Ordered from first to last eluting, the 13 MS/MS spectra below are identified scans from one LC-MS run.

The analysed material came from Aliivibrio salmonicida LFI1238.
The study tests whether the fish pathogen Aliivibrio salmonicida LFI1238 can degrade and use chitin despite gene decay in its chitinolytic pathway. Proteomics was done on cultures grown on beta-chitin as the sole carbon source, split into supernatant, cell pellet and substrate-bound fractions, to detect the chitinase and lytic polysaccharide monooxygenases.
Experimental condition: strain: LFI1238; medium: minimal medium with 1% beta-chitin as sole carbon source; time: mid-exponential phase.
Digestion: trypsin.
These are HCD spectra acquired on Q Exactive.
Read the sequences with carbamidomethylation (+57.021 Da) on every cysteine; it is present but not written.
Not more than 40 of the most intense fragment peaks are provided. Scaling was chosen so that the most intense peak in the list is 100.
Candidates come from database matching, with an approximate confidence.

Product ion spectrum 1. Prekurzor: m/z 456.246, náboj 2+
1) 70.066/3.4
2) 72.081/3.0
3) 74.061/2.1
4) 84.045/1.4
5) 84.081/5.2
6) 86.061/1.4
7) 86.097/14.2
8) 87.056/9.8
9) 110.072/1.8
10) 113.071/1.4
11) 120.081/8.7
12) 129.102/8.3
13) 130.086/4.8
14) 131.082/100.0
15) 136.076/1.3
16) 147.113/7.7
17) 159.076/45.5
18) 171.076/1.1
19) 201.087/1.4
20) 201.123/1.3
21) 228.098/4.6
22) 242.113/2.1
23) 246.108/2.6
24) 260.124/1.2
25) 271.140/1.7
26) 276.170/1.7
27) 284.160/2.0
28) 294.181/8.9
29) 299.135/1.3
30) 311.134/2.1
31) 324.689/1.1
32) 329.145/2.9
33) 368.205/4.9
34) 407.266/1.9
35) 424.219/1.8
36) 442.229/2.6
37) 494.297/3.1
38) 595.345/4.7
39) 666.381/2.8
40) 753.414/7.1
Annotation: 74.061 Imm-T | 84.081 Imm-K-NH3 | 86.097 Imm-L/I | 120.081 Imm-F | 129.102 y1-H2O | 130.086 y1-NH3 | 131.082 a2 | 147.113 y1 | 159.076 b2 | 201.123 internal SL | 228.098 b3-H2O | 242.113 internal SAT-H2O | 246.108 b3 | 260.124 internal SAT | 276.170 y2-H2O | 294.181 y2 | 299.135 b4-H2O | 324.689 y6-H2O^2 | 368.205 y7-H2O^2 | 407.266 y3 | 494.297 y4 | 595.345 y5 | 666.381 y6 | 753.414 y7
Candidate peptides: {"SASATSLFK": 0.99}
Theoretical neutral mass: 910.4760 Da; Bond coverage: 7 of 8

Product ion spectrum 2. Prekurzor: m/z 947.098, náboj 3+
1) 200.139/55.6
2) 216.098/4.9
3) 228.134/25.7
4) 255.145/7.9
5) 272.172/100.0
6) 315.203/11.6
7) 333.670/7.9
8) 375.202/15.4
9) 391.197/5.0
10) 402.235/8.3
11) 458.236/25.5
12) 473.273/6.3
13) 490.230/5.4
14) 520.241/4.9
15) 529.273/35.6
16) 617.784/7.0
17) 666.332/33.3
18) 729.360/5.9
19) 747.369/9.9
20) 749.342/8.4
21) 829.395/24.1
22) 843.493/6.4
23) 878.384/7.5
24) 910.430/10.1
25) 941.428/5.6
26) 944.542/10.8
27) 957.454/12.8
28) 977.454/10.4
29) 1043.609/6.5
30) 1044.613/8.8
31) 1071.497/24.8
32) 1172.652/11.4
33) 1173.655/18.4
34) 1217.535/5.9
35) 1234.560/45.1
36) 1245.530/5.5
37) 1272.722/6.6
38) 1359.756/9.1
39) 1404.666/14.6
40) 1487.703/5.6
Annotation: 200.139 a2 | 216.098 internal SQ | 228.134 b2 | 255.145 y2-NH3 | 272.172 y2 | 333.670 y6^2 | 375.202 b3 | 391.197 internal FDK | 458.236 y4 | 490.230 b4 | 520.241 internal FDKE | 529.273 y5 | 617.784 y10^2 | 666.332 y6 | 729.360 b6-H2O | 747.369 b6 | 829.395 y7 | 910.430 b7 | 941.428 p-NH3^3 | 957.454 y8 | 1071.497 y9 | 1217.535 y10-NH3 | 1234.560 y10 | 1404.666 y12 | 1487.703 y13-CH4SO
Candidate peptides: {"NLFDKEYYSQM(+15.99)GIYNQYHAGEPR": 0.99}
Theoretical neutral mass: 2838.2708 Da; Bond coverage: 14 of 22

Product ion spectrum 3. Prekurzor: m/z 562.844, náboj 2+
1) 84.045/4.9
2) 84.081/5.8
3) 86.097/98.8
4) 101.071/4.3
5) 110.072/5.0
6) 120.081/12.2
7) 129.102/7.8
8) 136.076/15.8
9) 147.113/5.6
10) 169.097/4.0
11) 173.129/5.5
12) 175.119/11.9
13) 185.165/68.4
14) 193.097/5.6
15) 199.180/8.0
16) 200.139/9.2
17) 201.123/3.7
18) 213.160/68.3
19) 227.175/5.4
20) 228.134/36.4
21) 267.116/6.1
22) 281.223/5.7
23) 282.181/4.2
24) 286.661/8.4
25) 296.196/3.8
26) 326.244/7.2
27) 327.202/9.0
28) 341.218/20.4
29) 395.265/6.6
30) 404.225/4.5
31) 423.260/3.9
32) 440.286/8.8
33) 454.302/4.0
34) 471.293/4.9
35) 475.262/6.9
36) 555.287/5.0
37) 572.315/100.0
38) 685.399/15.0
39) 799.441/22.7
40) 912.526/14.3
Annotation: 86.097 Imm-L/I | 169.097 internal PA | 175.119 y1 | 185.165 a2 | 199.180 internal LL-CO | 200.139 internal LN-CO | 213.160 b2 | 227.175 internal LL | 228.134 internal LN | 282.181 internal LPA | 286.661 y6^2 | 326.244 b3 | 341.218 internal LLN | 404.225 y4 | 423.260 b4-NH3 | 440.286 b4 | 454.302 internal LLNL | 475.262 y5 | 555.287 y6-NH3 | 572.315 y6 | 685.399 y7 | 799.441 y8 | 912.526 y9
Candidate peptides: {"VLLNLPAGTAR": 0.99}
Theoretical neutral mass: 1123.6713 Da; Bond coverage: 7 of 10

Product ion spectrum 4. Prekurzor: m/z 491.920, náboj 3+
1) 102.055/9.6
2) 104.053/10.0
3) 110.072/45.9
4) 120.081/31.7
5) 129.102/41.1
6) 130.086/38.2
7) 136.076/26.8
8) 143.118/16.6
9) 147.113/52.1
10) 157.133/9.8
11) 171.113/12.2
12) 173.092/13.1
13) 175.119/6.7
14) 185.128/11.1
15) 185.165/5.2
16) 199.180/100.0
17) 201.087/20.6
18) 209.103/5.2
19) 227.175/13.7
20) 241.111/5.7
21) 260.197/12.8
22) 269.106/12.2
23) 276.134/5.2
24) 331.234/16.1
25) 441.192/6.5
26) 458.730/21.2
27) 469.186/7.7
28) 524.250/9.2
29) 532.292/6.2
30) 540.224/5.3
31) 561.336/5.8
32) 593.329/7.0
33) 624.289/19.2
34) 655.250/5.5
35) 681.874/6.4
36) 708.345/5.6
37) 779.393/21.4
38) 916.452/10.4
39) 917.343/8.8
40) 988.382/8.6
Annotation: 102.055 Imm-E | 104.053 Imm-M | 110.072 Imm-H | 120.081 Imm-F | 129.102 y1-H2O | 130.086 y1-NH3 | 147.113 y1 | 157.133 internal IA-CO | 173.092 internal AE-CO | 185.128 internal IA | 199.180 a2 | 201.087 internal AE | 209.103 internal HA | 227.175 b2 | 241.111 internal MH-CO | 260.197 y2 | 269.106 internal MH | 331.234 y3 | 458.730 y8^2 | 469.186 internal AEMH | 524.250 y9^2 | 593.329 y5 | 624.289 y11^2 | 779.393 y7 | 916.452 y8
Candidate peptides: {"LIAEMHADFDALK": 0.99}
Theoretical neutral mass: 1472.7334 Da; Bond coverage: 8 of 12

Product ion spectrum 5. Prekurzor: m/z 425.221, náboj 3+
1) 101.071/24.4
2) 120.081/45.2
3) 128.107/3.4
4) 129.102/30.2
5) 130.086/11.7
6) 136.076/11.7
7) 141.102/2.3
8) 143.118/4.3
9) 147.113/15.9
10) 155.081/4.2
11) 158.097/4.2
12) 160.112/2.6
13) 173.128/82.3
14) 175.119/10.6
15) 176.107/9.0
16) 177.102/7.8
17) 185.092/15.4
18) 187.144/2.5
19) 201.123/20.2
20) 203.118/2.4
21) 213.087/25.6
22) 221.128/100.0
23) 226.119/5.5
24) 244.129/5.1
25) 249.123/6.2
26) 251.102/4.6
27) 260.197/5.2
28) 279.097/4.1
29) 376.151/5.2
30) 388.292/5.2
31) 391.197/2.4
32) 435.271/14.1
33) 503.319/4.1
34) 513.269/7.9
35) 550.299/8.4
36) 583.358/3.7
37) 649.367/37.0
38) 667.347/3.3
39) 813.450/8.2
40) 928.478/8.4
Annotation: 120.081 Imm-F | 129.102 y1-H2O | 130.086 y1-NH3 | 136.076 Imm-Y | 147.113 y1 | 221.128 a2 | 249.123 b2 | 260.197 y2 | 376.151 internal PDY | 388.292 y3 | 391.197 internal FDK | 503.319 y4 | 513.269 y8^2 | 813.450 y6 | 928.478 y7
Candidate peptides: {"TFPDYFDKLK": 0.99}
Theoretical neutral mass: 1272.6390 Da; Bond coverage: 7 of 9

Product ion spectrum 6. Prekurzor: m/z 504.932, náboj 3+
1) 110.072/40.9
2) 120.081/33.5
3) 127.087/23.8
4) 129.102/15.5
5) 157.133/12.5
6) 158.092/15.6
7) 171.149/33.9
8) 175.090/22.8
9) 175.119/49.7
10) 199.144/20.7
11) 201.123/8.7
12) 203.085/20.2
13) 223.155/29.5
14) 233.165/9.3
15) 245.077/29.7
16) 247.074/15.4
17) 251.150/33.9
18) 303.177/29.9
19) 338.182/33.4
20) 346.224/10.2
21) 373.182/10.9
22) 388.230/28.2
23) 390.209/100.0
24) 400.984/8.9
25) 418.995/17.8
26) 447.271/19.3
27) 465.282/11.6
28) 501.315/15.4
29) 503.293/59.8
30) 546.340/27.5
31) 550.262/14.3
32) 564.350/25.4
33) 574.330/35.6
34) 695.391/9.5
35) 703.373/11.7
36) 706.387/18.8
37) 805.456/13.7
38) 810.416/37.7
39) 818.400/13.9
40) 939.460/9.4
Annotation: 110.072 Imm-H | 158.092 y1-NH3 | 175.119 y1 | 201.123 internal TV | 223.155 a2 | 245.077 internal DE | 247.074 internal MD | 251.150 b2 | 303.177 y3 | 346.224 b3-H2O | 373.182 y4-NH3 | 390.209 y4 | 447.271 b4-H2O | 465.282 b4 | 503.293 y5 | 546.340 b5-H2O | 564.350 b5 | 574.330 y6 | 695.391 b6 | 703.373 y7 | 810.416 b7 | 818.400 y8 | 939.460 b8
Candidate peptides: {"HILTVMDEAISGAR": 0.99}
Theoretical neutral mass: 1511.7766 Da; Bond coverage: 10 of 13

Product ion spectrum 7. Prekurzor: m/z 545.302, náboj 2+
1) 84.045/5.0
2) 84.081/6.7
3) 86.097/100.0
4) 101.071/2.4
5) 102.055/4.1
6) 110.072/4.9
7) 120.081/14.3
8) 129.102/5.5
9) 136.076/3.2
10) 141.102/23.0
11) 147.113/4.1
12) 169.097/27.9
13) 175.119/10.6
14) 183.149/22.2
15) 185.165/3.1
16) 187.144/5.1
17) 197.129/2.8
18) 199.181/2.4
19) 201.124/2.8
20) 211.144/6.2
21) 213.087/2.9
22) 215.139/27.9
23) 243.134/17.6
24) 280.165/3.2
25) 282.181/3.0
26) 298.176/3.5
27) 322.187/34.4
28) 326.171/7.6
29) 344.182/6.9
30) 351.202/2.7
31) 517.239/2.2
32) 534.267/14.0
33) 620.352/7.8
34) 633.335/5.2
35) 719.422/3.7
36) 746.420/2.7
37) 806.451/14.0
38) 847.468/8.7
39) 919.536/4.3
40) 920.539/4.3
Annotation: 84.045 Imm-E-H2O | 86.097 Imm-L/I | 102.055 Imm-E | 120.081 Imm-F | 175.119 y1 | 197.129 internal VP | 213.087 internal PD | 215.139 a2 | 243.134 b2 | 322.187 y2 | 326.171 b3-H2O | 344.182 b3 | 517.239 y4-NH3 | 534.267 y4 | 633.335 y5 | 746.420 y6 | 847.468 y7
Candidate peptides: {"IETLVPDFR": 0.99}
Theoretical neutral mass: 1088.5866 Da; Bond coverage: 6 of 8
Likely also present: APISVANFIR (2+), giving 169.097 b2 | 282.181 b3 | 620.352 y5 | 719.422 y6 | 806.451 y7 | 919.536 y8

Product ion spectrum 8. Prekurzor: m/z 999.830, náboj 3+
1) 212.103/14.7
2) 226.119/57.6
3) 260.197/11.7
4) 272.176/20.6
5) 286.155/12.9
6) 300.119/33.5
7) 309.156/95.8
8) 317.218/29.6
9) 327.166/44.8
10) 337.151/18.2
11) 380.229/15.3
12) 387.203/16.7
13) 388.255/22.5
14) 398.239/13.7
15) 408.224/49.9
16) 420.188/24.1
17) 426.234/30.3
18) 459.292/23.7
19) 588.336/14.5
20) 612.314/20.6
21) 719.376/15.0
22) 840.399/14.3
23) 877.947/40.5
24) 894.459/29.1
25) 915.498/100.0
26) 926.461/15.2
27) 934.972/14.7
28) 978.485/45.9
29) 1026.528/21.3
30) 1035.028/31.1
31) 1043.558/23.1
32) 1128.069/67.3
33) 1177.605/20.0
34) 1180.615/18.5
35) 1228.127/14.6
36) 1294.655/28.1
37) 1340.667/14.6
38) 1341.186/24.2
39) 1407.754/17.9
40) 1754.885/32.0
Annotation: 212.103 internal NP | 226.119 internal QP | 260.197 y2 | 286.155 y6-NH3^2 | 300.119 b3-H2O | 317.218 y3 | 327.166 internal PGAT | 387.203 internal TVW | 388.255 y4 | 426.234 internal PGATV | 459.292 y5 | 588.336 y6 | 612.314 internal PGATVW | 719.376 y7 | 877.947 y16^2 | 915.498 y9 | 926.461 y17-NH3^2 | 934.972 y17^2 | 978.485 y18^2 | 1026.528 y10-NH3 | 1035.028 y19^2 | 1043.558 y10 | 1128.069 y20^2 | 1177.605 y21^2 | 1180.615 y11 | 1228.127 y22^2 | 1294.655 y12 | 1407.754 y13 | 1754.885 y16
Candidate peptides: {"STEPGATVWISNPSYINHQPVMEAAGLK": 0.99}
Theoretical neutral mass: 2996.4702 Da; Bond coverage: 18 of 27

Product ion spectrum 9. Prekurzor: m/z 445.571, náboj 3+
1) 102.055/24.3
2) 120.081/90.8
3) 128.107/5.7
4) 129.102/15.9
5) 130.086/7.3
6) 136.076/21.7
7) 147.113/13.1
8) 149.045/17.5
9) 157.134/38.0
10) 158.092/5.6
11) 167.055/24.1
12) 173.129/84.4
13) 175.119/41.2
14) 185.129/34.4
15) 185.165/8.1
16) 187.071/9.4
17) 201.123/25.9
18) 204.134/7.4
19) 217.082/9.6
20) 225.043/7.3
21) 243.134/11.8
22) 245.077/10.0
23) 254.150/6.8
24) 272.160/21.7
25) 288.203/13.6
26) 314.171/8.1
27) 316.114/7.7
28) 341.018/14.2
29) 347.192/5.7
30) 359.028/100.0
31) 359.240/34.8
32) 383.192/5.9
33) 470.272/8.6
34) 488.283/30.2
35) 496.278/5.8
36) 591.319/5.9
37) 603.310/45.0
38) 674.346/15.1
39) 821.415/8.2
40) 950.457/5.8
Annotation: 102.055 Imm-E | 120.081 Imm-F | 157.134 internal IA-CO | 158.092 y1-NH3 | 173.129 a2 | 175.119 y1 | 185.129 internal IA | 187.071 internal AD | 201.123 b2 | 217.082 internal DE-CO | 243.134 internal LE | 245.077 internal DE | 254.150 b3-H2O | 272.160 b3 | 288.203 y2 | 314.171 internal ALE | 316.114 internal ADE | 359.240 y3 | 470.272 y4-H2O | 488.283 y4 | 496.278 b5-H2O | 603.310 y5 | 674.346 y6 | 821.415 y7 | 950.457 y8
Candidate peptides: {"SIALEFADEAIR": 0.99}
Theoretical neutral mass: 1333.6878 Da; Bond coverage: 10 of 11

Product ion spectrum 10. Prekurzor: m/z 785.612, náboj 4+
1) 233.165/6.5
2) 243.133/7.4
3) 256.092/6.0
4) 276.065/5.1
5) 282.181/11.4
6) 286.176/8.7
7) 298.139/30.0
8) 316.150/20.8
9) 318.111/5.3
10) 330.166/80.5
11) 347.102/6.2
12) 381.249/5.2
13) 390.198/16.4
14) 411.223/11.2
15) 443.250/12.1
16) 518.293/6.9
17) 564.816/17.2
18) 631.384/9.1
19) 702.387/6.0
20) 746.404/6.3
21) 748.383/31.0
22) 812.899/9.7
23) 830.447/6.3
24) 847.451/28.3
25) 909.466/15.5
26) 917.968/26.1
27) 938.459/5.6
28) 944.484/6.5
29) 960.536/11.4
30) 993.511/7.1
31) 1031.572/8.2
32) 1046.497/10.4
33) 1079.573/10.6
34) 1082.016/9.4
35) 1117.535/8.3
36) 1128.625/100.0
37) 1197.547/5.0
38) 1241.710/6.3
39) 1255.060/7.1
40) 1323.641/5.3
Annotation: 286.176 internal TLA | 298.139 b3-H2O | 316.150 b3 | 318.111 internal AMD | 347.102 internal DCA | 390.198 y4 | 411.223 b4-H2O | 518.293 y5 | 746.404 y7 | 909.466 y8 | 938.459 y16^2 | 1046.497 y18^2 | 1079.573 y10 | 1082.016 y19^2 | 1117.535 y20^2 | 1197.547 y21^2 | 1255.060 y22^2 | 1323.641 y12
Candidate peptides: {"DVTLAMDCAASEFYNKEDGIYDLKGEGK": 0.99}
Theoretical neutral mass: 3138.4162 Da; Bond coverage: 13 of 27
Likely also present: SLELPAIVGTNDITK (2+), giving 330.166 b3 | 443.250 b4 | 748.383 y7 | 847.451 y8 | 960.536 y9 | 1031.572 y10 | 1128.625 y11 | 1241.710 y12

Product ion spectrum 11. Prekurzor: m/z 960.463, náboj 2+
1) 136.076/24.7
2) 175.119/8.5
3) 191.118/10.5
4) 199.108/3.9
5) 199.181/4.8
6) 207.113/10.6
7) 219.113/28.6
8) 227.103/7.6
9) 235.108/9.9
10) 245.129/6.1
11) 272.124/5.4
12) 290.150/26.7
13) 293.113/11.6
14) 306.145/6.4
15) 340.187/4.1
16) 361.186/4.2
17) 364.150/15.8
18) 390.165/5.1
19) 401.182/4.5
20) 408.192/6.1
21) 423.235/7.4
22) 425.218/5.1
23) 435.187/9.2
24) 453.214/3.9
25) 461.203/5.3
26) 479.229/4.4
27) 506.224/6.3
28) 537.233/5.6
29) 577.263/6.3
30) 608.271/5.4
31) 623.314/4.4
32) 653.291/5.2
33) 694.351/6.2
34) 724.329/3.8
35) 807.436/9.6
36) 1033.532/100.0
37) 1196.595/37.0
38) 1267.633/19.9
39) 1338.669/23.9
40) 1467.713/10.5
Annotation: 136.076 Imm-Y | 175.119 y1 | 191.118 a2 | 199.108 internal PE-CO | 207.113 internal AY-CO | 219.113 b2 | 227.103 internal PE | 235.108 internal AY | 272.124 internal EAA | 290.150 b3 | 293.113 internal YE | 306.145 internal AAY | 340.187 internal PEL | 364.150 internal AYE | 390.165 internal YPE | 423.235 y3 | 425.218 a4 | 435.187 internal AAYE | 453.214 b4 | 461.203 internal AYPE | 623.314 y5 | 653.291 b6 | 694.351 y6 | 724.329 b7 | 807.436 y7 | 1033.532 y9 | 1196.595 y10 | 1267.633 y11 | 1338.669 y12 | 1467.713 y13
Candidate peptides: {"FAAYEAAYPELAAEFTR": 0.99}
Theoretical neutral mass: 1918.9101 Da; Bond coverage: 12 of 16

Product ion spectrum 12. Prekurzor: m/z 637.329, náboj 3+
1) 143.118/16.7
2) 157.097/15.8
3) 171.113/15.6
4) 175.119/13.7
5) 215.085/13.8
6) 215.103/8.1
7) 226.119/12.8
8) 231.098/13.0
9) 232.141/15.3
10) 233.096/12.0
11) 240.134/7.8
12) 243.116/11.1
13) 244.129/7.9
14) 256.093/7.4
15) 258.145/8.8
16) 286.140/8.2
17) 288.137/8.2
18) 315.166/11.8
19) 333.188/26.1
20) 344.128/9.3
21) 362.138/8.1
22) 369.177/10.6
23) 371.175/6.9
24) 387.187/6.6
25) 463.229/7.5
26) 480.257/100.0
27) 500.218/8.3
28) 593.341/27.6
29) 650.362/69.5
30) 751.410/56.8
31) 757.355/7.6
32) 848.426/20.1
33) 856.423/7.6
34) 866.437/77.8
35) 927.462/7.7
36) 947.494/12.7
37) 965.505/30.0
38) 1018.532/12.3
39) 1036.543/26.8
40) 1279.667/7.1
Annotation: 143.118 internal LG-CO | 157.097 b2 | 171.113 internal LG | 175.119 y1 | 215.085 internal MT-H2O | 215.103 internal VD | 226.119 internal GSV-H2O | 231.098 internal TE | 232.141 y2 | 233.096 internal MT | 240.134 internal LGS-H2O | 244.129 internal GSV | 258.145 internal LGS | 286.140 internal AVD | 288.137 b3 | 315.166 internal GSVA | 333.188 y3 | 344.128 internal MTE-H2O | 362.138 internal MTE | 371.175 b4-H2O | 387.187 internal ELGS | 463.229 y4-NH3 | 480.257 y4 | 500.218 b5-H2O | 593.341 y5 | 650.362 y6 | 751.410 y7 | 757.355 b8-H2O | 848.426 y8-H2O | 856.423 b9-H2O | 866.437 y8 | 927.462 b10-H2O | 947.494 y9-H2O | 965.505 y9 | 1018.532 y10-H2O | 1036.543 y10 | 1279.667 y13
Candidate peptides: {"GVMTELGSVAVDTGIFTGR": 0.99}
Theoretical neutral mass: 1908.9615 Da; Bond coverage: 13 of 18

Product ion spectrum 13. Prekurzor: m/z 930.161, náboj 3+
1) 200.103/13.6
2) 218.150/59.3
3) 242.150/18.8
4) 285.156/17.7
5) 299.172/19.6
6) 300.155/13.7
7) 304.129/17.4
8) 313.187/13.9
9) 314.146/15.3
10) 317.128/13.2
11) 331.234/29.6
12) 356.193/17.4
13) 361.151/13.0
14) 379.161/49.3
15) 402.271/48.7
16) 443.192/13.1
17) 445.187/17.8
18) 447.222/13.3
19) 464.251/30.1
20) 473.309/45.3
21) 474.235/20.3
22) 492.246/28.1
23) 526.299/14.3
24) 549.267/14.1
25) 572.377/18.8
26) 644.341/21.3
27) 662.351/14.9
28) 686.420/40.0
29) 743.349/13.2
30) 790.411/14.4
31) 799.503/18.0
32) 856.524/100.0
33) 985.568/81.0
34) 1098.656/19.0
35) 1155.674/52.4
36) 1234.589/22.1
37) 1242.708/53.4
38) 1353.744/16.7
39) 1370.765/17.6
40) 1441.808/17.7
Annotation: 200.103 internal AQ | 218.150 y2 | 242.150 internal LQ | 285.156 internal GLN | 299.172 internal GLQ | 300.155 internal GLE | 304.129 b3-H2O | 313.187 internal QLA | 314.146 internal GQQ | 317.128 internal QMG | 331.234 y3 | 356.193 internal NVAA | 361.151 b4-H2O | 379.161 b4 | 402.271 y4 | 445.187 internal QMGQ | 464.251 a5 | 473.309 y5 | 474.235 b5-H2O | 492.246 b5 | 549.267 b6 | 572.377 y6 | 644.341 b7-H2O | 662.351 b7 | 686.420 y7 | 790.411 b8 | 799.503 y8 | 856.524 y9 | 985.568 y10 | 1098.656 y11 | 1155.674 y12 | 1234.589 b12 | 1242.708 y13 | 1353.744 y14-NH3 | 1370.765 y14 | 1441.808 y15
Candidate peptides: {"ASYGIGLQMGQQLAQSGLEGLNVAAIAK": 0.99}
Theoretical neutral mass: 2787.4589 Da; Bond coverage: 20 of 27